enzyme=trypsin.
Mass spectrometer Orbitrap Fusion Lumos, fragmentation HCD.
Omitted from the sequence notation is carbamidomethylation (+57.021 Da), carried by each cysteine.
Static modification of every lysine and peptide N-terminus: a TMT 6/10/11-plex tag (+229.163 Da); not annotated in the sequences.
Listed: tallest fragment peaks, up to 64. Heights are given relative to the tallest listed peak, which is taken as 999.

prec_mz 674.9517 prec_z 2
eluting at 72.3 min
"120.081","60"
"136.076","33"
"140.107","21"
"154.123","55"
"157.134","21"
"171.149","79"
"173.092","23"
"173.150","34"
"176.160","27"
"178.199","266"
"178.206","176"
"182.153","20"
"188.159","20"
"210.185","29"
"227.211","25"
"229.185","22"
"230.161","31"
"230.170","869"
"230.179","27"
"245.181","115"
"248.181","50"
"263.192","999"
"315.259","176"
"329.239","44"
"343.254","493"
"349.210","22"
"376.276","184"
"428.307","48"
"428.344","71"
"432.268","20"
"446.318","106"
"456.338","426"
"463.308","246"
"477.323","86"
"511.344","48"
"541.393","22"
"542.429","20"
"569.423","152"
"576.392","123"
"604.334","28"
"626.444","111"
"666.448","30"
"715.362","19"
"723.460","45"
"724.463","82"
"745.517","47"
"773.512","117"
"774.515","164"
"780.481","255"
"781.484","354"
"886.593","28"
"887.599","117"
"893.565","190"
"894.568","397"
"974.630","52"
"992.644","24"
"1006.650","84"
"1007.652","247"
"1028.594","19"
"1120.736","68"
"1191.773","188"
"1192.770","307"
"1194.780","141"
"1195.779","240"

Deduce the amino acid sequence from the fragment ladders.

The precursor's neutral mass is 1347.889 Da, given m/z 674.9517 and charge 2+.

The y ladder begins at 19.018 (water plus a proton) and is read from the C-terminus:
y1 376.276: +357.258 = K(+229.16)
y2 463.308: +87.032 = S
y3 576.392: +113.084 = L/I
y4 723.460: +147.068 = F
y5 780.481: +57.021 = G
y6 893.565: +113.084 = L/I
y7 1006.650: +113.085 = L/I
From the end of the y ladder to the whole peptide (MH+): 342.25 = L/I with the terminal +229.16

b ions read from the N-terminal end; the starting point is a proton (1.007):
b1 343.254: +342.247 = L/I with the terminal +229.16
b2 456.338: +113.084 = L/I
b3 569.423: +113.085 = L/I
b4 626.444: +57.021 = G
b5 773.512: +147.068 = F
b6 886.593: +113.081 = L/I
Remaining mass between the last b ion and MH+ - H2O: 444.29 = possibly K(+229.16) + S

The peptide that matches is LIIGFISK, with a calculated mass of 1347.890 Da. The mass differences alone cannot distinguish L from I.

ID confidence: 99%
Assignments:
120.081  imm(F)
230.170  whole tag
315.259  a1
343.254  b1
376.276  y1
428.344  a2
456.338  b2
463.308  y2
569.423  b3
576.392  y3
626.444  b4
723.460  y4
745.517  a5
773.512  b5
780.481  y5
886.593  b6
893.565  y6
1006.650  y7